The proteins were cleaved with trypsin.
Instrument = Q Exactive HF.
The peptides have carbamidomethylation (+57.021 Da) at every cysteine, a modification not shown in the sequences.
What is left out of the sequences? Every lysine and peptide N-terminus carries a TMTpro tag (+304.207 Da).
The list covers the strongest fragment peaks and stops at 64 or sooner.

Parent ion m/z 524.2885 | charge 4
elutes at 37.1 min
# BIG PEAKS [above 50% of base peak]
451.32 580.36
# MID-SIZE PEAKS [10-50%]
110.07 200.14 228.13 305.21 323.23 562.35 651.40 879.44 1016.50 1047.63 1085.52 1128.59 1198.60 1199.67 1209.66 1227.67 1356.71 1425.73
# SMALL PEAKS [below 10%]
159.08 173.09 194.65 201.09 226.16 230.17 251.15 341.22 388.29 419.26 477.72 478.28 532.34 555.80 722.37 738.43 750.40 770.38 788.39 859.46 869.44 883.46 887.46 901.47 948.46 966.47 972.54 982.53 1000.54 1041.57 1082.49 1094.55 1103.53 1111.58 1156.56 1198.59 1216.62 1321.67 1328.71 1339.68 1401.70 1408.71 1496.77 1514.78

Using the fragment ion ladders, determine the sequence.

The precursor, m/z 524.2885 with charge state 4+, has neutral mass 2093.125 Da.

y ladder from the C-terminus, baseline water + proton = 19.018:
y1 451.32: +432.30 = K(+304.21)
y2 580.36: +129.04 = E
y3 651.40: +71.04 = A
y4 738.43: +87.03 = S
Whole peptide (MH+) minus the last y ion: 1355.70 = residues not identified by this step

Starting from a proton (1.007), the b series reads from the N-terminus:
b1 419.26: +418.25 = N with the terminal +304.21
b2 532.34: +113.08 = L/I
b(n) 1041.57: +509.23 = residues not identified by this step
b(n) 1128.59: +87.02 = S
b(n) 1227.67: +99.08 = V
b(n) 1356.71: +129.04 = E
b(n) 1514.78: +158.07 = a gap, perhaps A + S, or G + T
From the last b ion to the whole peptide (MH+, less water): 561.34 = a gap, perhaps E + K(+304.21)

So far the sequence reads NL<509.23>SVESAEK, with masses in place of the unread parts. L stands for leucine or isoleucine, which have the same mass.

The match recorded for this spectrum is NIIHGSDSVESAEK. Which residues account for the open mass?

509.23 Da is IHGSD, whose residues add up to 509.223.
Whole peptide: calculated 2093.125 Da, measured 2093.125.

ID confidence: 99%
Ion assignments: 451.32 = y1; 226.16 = y1++; 580.36 = y2; 651.40 = y3; 738.43 = y4; 419.26 = b1; 532.34 = b2; 1041.57 = b7; 1128.59 = b8; 1227.67 = b9; 1356.71 = b10; 722.37 = b11++; 1514.78 = b12; 562.35 = y2-H2O; 1111.58 = b8-NH3; 555.80 = b8-H2O++; 1209.66 = b9-H2O; 1339.68 = b10-NH3; 1425.73 = b11-H2O; 1496.77 = b12-H2O; 1199.67 = a9; 1328.71 = a10; 159.08 = internal SA; 173.09 = internal AE-CO; 201.09 = internal AE; 251.15 = internal IH; 110.07 = imm. H; 305.21 = intact tag